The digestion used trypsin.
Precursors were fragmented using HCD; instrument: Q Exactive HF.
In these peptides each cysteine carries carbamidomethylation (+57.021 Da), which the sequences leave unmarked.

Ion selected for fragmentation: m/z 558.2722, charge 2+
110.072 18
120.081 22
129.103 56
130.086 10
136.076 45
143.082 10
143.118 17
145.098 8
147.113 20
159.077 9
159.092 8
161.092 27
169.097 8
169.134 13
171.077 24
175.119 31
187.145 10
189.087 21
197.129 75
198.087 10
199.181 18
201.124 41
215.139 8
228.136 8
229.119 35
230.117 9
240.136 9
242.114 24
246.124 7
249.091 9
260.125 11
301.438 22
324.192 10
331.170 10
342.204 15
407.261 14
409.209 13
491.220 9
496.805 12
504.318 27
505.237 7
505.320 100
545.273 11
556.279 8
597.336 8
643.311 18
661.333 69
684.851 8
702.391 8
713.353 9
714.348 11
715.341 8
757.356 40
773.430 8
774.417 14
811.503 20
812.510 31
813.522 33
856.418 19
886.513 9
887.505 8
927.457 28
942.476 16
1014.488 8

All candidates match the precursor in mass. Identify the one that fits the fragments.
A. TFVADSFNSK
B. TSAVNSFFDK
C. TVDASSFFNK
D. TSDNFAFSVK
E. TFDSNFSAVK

It is B, TSAVNSFFDK.

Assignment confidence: near certain
Matched peaks: y1 at 147.113 | y3 at 409.209 | y4 at 556.279 | y5 at 643.311 | y6 at 757.356 | y7 at 856.418 | y8 at 927.457 | y9 at 1014.488 | b2 at 189.087 | b3 at 260.125 | y1-H2O at 129.103 | y1-NH3 at 130.086 | b2-H2O at 171.077 | b3-H2O at 242.114 | a2 at 161.092 | imm F at 120.081